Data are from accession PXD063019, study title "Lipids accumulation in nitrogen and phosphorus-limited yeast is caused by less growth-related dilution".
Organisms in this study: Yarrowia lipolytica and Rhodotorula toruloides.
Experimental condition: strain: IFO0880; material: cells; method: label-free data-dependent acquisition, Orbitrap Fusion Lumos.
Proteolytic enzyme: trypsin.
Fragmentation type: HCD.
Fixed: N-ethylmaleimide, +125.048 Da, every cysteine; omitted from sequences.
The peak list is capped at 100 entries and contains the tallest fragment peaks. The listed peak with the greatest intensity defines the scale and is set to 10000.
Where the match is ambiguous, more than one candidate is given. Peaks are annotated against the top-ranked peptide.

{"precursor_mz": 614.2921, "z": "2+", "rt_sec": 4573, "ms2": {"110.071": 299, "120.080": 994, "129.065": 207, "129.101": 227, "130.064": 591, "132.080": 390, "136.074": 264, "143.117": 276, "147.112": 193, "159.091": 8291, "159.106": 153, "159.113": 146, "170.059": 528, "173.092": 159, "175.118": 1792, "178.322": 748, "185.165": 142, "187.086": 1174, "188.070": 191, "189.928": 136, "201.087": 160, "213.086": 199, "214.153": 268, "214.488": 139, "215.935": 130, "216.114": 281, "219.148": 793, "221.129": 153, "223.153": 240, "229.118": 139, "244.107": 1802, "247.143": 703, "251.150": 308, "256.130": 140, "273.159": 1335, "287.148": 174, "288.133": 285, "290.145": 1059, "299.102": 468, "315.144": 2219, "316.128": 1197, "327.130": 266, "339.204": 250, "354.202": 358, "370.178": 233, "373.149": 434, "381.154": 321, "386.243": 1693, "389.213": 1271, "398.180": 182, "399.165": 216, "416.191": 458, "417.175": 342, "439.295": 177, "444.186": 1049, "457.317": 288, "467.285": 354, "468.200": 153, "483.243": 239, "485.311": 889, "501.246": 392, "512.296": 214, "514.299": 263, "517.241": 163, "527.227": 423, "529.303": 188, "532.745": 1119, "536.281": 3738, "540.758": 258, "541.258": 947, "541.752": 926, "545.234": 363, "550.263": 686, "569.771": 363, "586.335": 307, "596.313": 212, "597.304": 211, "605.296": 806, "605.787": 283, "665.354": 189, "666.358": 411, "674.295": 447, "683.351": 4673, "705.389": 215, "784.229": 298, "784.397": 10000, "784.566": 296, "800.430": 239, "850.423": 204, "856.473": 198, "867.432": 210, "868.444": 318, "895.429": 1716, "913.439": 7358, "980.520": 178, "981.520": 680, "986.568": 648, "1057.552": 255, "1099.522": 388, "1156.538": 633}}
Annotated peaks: 175.118 [y1]; 290.145 [y2]; 389.213 [y3]; 536.281 [y4]; 683.351 [y5]; 784.397 [y6]; 913.439 [y7]; 1099.522 [y8]; 550.263 [y8 2+]; 1156.538 [y9]; 129.065 [b2]; 315.144 [b3]; 444.186 [b4]; 545.234 [b5]; 895.429 [y7-H2O]; 541.258 [y8-H2O 2+]; 541.752 [y8-NH3 2+]; 569.771 [y9-H2O 2+]; 527.227 [b5-H2O]; 674.295 [b6-H2O]; 287.148 [a3]; 416.191 [a4]; 517.241 [a5]; 216.114 [int. GW-CO]; 219.148 [int. FV-CO]; 244.107 [int. GW]; 247.143 [int. FV]; 288.133 [int. WE-CO]; 316.128 [int. WE]; 373.149 [int. GWE]; 399.165 [int. WET-H2O]; 417.175 [int. WET]; 120.080 [imm(F)]; 159.091 [imm(W)]
Likeliest peptide: AGWETFFVDR
Assignment confidence: high, 99%
Close rivals: none found
Mods: none
Elemental formula: C58H78N14O16
Monoisotopic mass: 1226.5720 Da
Explained intensity: 71%
Bond coverage: 9 of 9
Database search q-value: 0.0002
Measured neutral mass: 1226.570 Da
Stretches of unproven order: none